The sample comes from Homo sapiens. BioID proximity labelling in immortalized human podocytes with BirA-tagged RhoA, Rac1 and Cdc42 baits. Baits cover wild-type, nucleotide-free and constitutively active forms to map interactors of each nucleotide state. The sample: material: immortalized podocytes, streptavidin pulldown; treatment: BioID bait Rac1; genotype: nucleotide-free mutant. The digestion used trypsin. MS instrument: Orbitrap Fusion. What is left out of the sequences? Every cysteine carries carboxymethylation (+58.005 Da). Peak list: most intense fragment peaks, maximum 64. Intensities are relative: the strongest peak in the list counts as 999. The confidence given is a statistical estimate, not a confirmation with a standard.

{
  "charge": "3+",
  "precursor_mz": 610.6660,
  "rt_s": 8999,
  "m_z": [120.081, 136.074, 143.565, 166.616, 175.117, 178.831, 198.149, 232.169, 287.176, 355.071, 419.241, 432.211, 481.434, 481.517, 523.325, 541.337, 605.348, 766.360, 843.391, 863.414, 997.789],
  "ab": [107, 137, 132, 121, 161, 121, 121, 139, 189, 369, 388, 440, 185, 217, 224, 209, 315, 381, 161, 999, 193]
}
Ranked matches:
- SAGVLLLVVDPCSVPFR 0.90
Modified residues: only the fixed ones
Monoisotopic mass: 1828.9757 Da
Error: +0.3 ppm
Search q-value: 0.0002
Organism: Homo sapiens
Peak identities: F immonium = 120.081, y1 = 175.117, y3 = 419.241, y7²⁺ = 432.211, b6-H2O = 523.325, b6 = 541.337, y5 = 605.348, y6 = 766.360, y7 = 863.414